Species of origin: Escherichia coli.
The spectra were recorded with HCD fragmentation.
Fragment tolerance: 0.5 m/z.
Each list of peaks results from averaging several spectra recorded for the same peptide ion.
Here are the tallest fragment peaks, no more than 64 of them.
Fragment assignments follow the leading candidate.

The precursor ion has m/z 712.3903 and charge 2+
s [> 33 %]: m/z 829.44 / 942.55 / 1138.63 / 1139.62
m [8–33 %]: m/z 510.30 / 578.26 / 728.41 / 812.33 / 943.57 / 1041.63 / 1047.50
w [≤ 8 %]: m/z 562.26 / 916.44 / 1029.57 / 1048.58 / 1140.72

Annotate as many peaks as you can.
{"y4": 510.30, "y6 +FA": 728.41, "y7 +T": 829.44, "y8 +L": 942.55, "y9 +V": 1041.63, "y10 +P": 1138.63, "y7-NH3": 812.33, "y8 13C": 943.57, "y10 13C": 1139.62}

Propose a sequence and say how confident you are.
1. VWPVLTFAFTSR	0.99

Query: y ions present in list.
y4, y6, y7, y8, y9 and y10.